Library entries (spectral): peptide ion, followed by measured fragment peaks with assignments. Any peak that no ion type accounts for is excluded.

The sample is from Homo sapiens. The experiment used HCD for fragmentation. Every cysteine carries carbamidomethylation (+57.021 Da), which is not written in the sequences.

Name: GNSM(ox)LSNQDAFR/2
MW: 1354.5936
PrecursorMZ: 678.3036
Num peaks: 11
120.082 72 Imm-F
175.121 99 y1
241.093 76 b3-H2O
259.104 65 b3
322.189 101 y2
393.227 347 y3
636.310 101 y5
750.358 437 y6
837.392 999 y7
933.446 82 y8-NH3
950.475 495 y8
Assignment confidence: almost certain, 99%

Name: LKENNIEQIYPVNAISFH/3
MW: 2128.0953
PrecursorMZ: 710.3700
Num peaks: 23
156.077 491 y1
169.133 332 int PV-CO
173.128 242 int IS-CO
186.087 89 int NA
197.128 210 int PV
201.123 342 int IS
242.150 109 int QI
243.133 99 y4-H2O^2
258.108 108 int EQ
311.171 241 int PVN
382.208 376 int PVNA
390.176 375 y3
442.734 260 y8^2
485.255 283 b8^2
688.342 426 y6
712.396 215 b6
787.415 189 y7
841.443 115 b7
884.461 999 y8
952.484 105 b8-NH3
969.496 624 b8
1047.516 350 y9
1082.584 307 b9
Assignment confidence: almost certain, 99%